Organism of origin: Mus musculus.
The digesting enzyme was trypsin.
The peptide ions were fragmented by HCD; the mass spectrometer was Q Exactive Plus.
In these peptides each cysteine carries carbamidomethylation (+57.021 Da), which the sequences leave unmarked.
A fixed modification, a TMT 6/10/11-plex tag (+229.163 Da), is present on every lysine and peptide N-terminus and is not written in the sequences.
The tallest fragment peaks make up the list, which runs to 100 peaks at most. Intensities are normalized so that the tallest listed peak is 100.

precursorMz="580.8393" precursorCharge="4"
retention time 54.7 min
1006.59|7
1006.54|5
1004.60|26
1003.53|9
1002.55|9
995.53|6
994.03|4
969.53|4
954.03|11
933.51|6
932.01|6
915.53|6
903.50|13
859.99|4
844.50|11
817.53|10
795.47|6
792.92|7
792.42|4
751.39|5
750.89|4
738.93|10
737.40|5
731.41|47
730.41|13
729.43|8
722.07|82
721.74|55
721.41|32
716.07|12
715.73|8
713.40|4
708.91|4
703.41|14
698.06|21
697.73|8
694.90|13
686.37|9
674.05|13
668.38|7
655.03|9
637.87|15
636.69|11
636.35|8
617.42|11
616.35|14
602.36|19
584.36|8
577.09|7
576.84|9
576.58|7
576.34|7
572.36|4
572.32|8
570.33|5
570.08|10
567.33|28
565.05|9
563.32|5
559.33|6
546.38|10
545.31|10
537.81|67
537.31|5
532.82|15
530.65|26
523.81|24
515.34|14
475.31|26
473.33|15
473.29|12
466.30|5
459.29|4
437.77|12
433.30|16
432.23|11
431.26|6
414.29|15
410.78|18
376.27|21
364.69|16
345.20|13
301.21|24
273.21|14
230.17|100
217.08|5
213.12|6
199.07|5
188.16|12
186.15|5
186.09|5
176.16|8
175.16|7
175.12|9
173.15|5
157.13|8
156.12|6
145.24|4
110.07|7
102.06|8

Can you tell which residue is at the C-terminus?
Lysine, K.

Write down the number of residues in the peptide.
Residue count: 15.

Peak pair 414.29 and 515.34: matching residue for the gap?
The observed gap, 101.05, agrees with the residue mass of threonine (T), 101.05.

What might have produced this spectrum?
ALTSELANARDESKK
Reliability: secure, 99%

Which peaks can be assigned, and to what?
102.06: imm(E); 230.17: intact tag; 273.21: a1; 301.21: b1; 376.27: y1; 410.78: y3++; 414.29: b2; 431.26: y7+++; 466.30: y4-H2O++; 475.31: y4++; 515.34: b3; 523.81: y5-H2O++; 530.65: y10+++; 532.82: y5++; 576.34: precursor-H2O++++; 576.58: precursor-NH3++++; 576.84: precursor-NH3++++ M+1; 577.09: precursor-NH3++++ M+2; 584.36: b4-H2O; 602.36: b4; 636.35: y13+++; 636.69: y13+++ M+1; 637.87: y7-NH3++; 674.05: y14+++; 686.37: b11++; 694.90: y8-NH3++; 703.41: y8++; 713.40: b5-H2O; 730.41: y9-NH3++; 731.41: b5; 738.93: y9++; 750.89: b12++; 751.39: b12++ M+1; 795.47: y10++; 844.50: b6; 859.99: y11++; 903.50: y12++; 915.53: b7; 954.03: y13++

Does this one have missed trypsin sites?
Cleavage did not occur after R10 and K14; the total is 2.

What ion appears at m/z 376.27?
For m/z 376.27, the assignment is y1: the last residue (K), charge 1+.